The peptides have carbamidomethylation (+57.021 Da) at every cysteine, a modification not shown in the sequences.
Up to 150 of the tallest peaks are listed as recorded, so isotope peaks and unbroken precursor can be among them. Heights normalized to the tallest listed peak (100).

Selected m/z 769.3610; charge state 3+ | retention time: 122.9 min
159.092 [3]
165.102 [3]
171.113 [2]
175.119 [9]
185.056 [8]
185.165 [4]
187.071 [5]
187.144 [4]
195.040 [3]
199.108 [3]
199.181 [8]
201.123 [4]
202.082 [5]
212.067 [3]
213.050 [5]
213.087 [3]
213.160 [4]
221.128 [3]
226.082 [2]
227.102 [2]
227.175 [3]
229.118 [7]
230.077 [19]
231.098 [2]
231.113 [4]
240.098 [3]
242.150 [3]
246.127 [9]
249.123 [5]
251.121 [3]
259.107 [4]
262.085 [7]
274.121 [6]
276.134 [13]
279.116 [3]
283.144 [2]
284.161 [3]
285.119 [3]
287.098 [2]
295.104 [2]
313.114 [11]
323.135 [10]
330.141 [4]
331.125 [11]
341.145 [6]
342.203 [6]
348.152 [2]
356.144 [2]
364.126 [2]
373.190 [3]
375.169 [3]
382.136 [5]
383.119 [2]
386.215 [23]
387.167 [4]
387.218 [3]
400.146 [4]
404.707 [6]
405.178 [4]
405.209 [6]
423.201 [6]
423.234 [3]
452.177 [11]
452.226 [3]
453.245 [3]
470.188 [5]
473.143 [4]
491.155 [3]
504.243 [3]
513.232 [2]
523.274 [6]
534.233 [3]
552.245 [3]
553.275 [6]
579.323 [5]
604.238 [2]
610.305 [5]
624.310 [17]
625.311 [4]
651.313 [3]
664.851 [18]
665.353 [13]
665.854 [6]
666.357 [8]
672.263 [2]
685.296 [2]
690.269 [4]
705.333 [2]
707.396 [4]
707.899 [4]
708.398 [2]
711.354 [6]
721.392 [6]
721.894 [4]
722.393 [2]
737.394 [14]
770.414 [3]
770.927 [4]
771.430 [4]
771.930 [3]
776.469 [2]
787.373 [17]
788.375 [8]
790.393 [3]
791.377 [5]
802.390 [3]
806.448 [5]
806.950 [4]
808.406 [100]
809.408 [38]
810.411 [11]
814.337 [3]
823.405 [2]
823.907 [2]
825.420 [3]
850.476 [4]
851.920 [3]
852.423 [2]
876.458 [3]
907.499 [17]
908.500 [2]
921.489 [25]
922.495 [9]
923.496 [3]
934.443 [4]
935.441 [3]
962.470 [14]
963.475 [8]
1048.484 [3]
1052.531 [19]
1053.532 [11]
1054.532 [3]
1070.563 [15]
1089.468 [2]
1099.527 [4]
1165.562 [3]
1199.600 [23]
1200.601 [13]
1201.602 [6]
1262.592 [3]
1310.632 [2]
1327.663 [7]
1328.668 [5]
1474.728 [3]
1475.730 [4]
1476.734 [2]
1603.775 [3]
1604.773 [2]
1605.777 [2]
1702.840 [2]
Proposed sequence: DNTCIVEFQFMLPTSHPNR
Est. probability: 0.99
Alternatives: none close
Mods: only the fixed ones; Elemental formula: C100H152N28O31S2; Calculated monoisotopic mass: 2305.0620 Da; Precursor error: -0.3 ppm; Matched intensity: 57%; Bonds covered: 16 of 18; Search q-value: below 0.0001; Protein: acetyl-CoA carboxylase (acaca, A0A8C4HG19); Residues: 1211-1229
Peaks accounted for:
y_1 +R	175.119
y_3 +PN	386.215
y_4 +H	523.274
y_5 +S	610.305
y_6 +T	711.354
y_7 +P	808.406
y_7 2+	404.707
y_8 +L	921.489
y_9 +M	1052.531
y_10 +F	1199.600
y_11 +Q	1327.663
y_12 +F	1474.728
y_13 +E	1603.775
y_13 2+	802.390
y_14 +V	1702.840
y_14 2+	851.920
b_2 +DN	230.077
b_3 +T	331.125
b_4 +C	491.155
b_5 +I	604.238
y_7-H2O	790.393
y_7-NH3	791.377
y_11-NH3	1310.632
b_2-H2O	212.067
b_2-NH3	213.050
b_3-H2O	313.114
b_4-H2O	473.143
b_6-H2O	685.296
b_7-H2O	814.337
b_9-H2O	1089.468
a_2	202.082
int PT-CO	171.113
int IV-CO	185.165
int PT	199.108
int VE-CO	201.123
int IV	213.160
int VE	229.118
int CI-CO	246.127
int FM-CO	251.121
int TC	262.085
int CI	274.121
int FQ	276.134
int FM	279.116
int IVE	342.203
int CIV	373.190
int TCI	375.169
int EFQ-H2O	387.167
int EFQ	405.178
int FQF	423.201
int VEFQ	504.243
int EFQF	552.245
y_3 isotope	387.218
y_7 2+ isotope	405.209
y_7 isotope	809.408
y_7 2nd isotope	810.411
y_14 2+ isotope	852.423
y_8 isotope	922.495
y_8 2nd isotope	923.496
y_9 isotope	1053.532
y_9 2nd isotope	1054.532
y_10 isotope	1200.601
y_10 2nd isotope	1201.602
y_11 isotope	1328.668
y_12 isotope	1475.730
y_12 2nd isotope	1476.734
y_13 isotope	1604.773
y_13 2nd isotope	1605.777

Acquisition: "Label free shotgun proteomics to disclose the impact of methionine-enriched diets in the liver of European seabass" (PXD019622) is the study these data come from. The sample was sourced from Dicentrarchus labrax. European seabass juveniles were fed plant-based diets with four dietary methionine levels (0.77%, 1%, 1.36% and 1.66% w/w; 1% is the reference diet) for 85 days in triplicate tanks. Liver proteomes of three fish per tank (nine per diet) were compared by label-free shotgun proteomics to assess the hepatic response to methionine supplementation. Sample conditions: material: liver; time: 85 days of feeding. The proteins were cleaved with trypsin. The spectra were recorded on Q Exactive.